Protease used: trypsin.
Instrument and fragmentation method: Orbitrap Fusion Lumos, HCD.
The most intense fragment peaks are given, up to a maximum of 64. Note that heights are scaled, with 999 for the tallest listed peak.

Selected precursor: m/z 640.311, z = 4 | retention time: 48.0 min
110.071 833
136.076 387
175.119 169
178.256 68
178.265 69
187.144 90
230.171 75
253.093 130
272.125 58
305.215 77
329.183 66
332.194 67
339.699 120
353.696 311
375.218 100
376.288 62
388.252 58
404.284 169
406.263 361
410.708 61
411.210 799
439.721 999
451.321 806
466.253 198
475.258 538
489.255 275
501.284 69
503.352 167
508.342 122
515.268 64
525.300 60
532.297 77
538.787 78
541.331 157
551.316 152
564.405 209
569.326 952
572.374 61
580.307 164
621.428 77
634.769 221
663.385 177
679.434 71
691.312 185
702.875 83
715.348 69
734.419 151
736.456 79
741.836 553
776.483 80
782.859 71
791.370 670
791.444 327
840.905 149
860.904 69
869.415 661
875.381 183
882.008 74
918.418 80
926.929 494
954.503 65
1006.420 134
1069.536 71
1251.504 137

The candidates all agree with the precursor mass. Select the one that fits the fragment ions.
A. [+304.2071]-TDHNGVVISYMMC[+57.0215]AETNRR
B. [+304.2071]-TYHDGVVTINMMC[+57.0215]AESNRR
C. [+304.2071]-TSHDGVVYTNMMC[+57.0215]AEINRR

The answer is B. Matches (b and y ions) = 2 for A, 17 for B and 2 for C.

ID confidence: 99%
Fragment matches: 110.071: imm(H), 136.076: imm(Y), 175.119: y1, 253.093: internal HD, 272.125: internal DGV, 305.215: intact tag, 329.183: internal TIN, 353.696: b3++, 406.263: b1, 411.210: b4++, 439.721: b5++, 489.255: b6++, 515.268: y4-NH3, 532.297: y4, 538.787: b7++, 541.331: a2, 551.316: b2-H2O, 569.326: b2, 580.307: b8-H2O++, 634.769: y10++, 691.312: y11++, 702.875: b10++, 715.348: y6-NH3, 741.836: y12++, 782.859: y13-NH3++, 791.370: y13++, 840.905: y14++, 860.904: y15-NH3++, 869.415: y15++, 875.381: y7-NH3, 918.418: y16-NH3++, 926.929: y16++, 1006.420: y8-NH3, 1251.504: y10-NH3